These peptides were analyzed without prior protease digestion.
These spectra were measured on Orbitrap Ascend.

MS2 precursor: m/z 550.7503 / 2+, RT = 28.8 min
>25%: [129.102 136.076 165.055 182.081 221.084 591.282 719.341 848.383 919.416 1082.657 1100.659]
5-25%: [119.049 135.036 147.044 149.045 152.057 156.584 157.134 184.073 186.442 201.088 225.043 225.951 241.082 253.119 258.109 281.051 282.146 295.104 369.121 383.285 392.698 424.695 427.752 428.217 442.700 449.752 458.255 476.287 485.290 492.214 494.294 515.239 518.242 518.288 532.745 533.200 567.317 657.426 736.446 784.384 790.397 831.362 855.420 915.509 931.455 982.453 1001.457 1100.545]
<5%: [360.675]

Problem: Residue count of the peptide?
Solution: Residues: 9.

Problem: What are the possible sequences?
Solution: KEM(+15.99)SVQEAY
Conf.: 0.99
Other candidates: none

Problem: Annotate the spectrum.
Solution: imm Y at 136.076, y1 at 182.081, y2 at 253.119, b7²⁺ at 424.695, b4-CH4SO at 428.217, b4 at 492.214, b5 at 591.282, b6 at 719.341, b7-CH4SO at 784.384, b7-NH3 at 831.362, b7 at 848.383, b8-CH4SO at 855.420, b8 at 919.416

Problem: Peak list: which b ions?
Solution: b4, b5, b6, b7 and b8.

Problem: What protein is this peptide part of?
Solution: Desmoplakin (DSP, P15924), residues 2475 to 2483.